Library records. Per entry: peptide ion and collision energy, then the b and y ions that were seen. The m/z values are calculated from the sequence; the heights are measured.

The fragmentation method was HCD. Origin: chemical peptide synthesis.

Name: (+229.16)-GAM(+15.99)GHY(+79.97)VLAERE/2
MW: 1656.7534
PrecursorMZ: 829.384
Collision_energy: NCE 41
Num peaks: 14
287.192 859 b1+
304.162 879 y2+
358.229 999 b2+
433.204 360 y3+
471.691 569 b6++
504.241 749 y4+
521.225 180 b7++
548.745 110 y8++
617.325 400 y5+
716.394 350 y6+
959.423 190 y7+
1096.482 140 y8+
1153.504 400 y9+
1154.527 300 b8+

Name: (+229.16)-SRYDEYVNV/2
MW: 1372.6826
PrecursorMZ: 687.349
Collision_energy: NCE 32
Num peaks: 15
118.086 30 y1+
232.129 330 y2+
331.198 30 y3+
376.200 529 b4++
440.722 360 b5++
473.303 20 b2+
522.253 559 b6++
571.788 649 b7++
623.304 10 y5+
628.809 999 b8++
751.394 100 b4+
880.436 80 b5+
1043.500 190 b6+
1142.568 190 b7+
1256.611 40 b8+

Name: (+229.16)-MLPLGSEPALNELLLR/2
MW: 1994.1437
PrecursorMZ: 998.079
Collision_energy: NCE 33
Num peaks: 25
175.119 120 y1+
288.203 20 y2+
361.211 699 b1+
401.287 20 y3+
474.295 999 b2+
514.371 70 y4+
571.348 30 b3+
643.414 20 y5+
684.432 80 b4+
757.457 20 y6+
761.435 50 y14++
817.977 40 y15++
828.485 40 b6+
870.541 10 y7+
957.528 150 b7+
1038.631 190 y9+
1125.618 20 b9+
1167.673 20 y10+
1238.702 10 b10+
1254.705 30 y11+
1311.727 70 y12+
1424.811 20 y13+
1481.787 10 b12+
1521.864 290 y14+
1634.948 30 y15+

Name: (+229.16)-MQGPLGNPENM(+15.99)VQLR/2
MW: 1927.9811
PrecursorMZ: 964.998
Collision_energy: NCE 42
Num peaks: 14
175.119 609 y1+
288.203 120 y2+
361.211 999 b1+
416.262 110 y3+
489.269 599 b2+
515.330 160 y4+
546.291 430 b3+
643.344 50 b4+
756.428 140 b5+
813.449 140 b6+
927.492 310 b7+
1024.545 10 b8+
1153.587 30 b9+
1267.630 20 b10+

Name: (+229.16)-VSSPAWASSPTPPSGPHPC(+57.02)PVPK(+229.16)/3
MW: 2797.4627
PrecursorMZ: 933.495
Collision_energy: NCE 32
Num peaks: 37
329.239 220 b1+
376.276 140 y1+
415.244 40 y5++
416.271 140 b2+
463.770 140 y6++
473.328 819 y2+
503.303 260 b3+
532.300 30 y7++
572.397 40 y3+
580.826 130 y8++
609.337 80 y9++
652.853 40 y10++
669.450 310 y4+
671.393 250 b5+
701.379 80 y11++
749.906 999 y12++
800.429 50 y13++
829.480 140 y5+
848.956 180 y14++
857.472 200 b6+
892.472 100 y15++
926.533 659 y6+
928.509 500 b7+
935.988 80 y16++
936.976 380 b17++
971.506 120 y17++
1015.541 160 b8+
1064.546 60 y18++
1065.517 110 b19++
1102.573 190 b9+
1148.591 110 y20++
1160.645 30 y8+
1163.578 50 b21++
1235.623 60 y22++
1300.673 220 b11+
1401.751 50 y11+
1498.804 50 y12+

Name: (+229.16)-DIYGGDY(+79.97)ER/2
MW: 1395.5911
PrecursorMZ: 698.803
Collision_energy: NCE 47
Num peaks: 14
175.119 519 y1+
304.162 70 y2+
345.197 999 b1+
458.281 280 b2+
547.191 210 y3+
621.345 100 b3+
662.218 20 y4+
678.366 50 b4+
719.240 30 y5+
735.387 50 b5+
776.261 50 y6+
850.414 170 b6+
939.324 30 y7+
1052.408 50 y8+

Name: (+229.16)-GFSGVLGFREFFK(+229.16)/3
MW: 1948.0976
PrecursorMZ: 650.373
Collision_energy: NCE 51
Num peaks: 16
287.192 390 b1+
376.276 350 y1+
434.260 240 b2+
521.292 320 b3+
523.344 210 y2+
575.832 20 b9++
578.314 999 b4+
580.327 40 y7++
670.413 110 y3+
677.382 529 b5+
790.466 140 b6+
799.455 60 y4+
847.488 160 b7+
994.556 30 b8+
1159.646 20 y7+
1272.730 10 y8+

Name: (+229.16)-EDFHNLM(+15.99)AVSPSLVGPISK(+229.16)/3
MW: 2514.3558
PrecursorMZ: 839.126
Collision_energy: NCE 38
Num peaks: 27
337.226 30 y4++
376.276 220 y1+
379.687 260 b4++
436.709 999 b5++
463.308 410 y2+
474.240 240 b2+
493.251 589 b6++
566.768 799 b7++
576.392 70 y3+
602.287 420 b8++
621.308 230 b3+
651.821 100 b9++
673.445 390 y4+
695.337 60 b10++
730.466 759 y5+
758.367 180 b4+
829.534 230 y6+
872.410 170 b5+
942.619 40 y7+
985.494 110 b6+
1029.651 40 y8+
1126.703 140 y9+
1132.529 40 b7+
1203.567 20 b8+
1213.735 90 y10+
1302.635 30 b9+
1389.667 20 b10+

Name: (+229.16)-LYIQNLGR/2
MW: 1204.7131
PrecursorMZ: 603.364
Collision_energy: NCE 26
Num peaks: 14
175.119 500 y1+
232.140 100 y2+
343.254 749 b1+
345.224 50 y3+
459.267 60 y4+
506.318 410 b2+
587.326 240 y5+
619.402 420 b3+
700.410 320 y6+
747.460 370 b4+
861.503 480 b5+
863.473 999 y7+
974.587 260 b6+
1031.609 360 b7+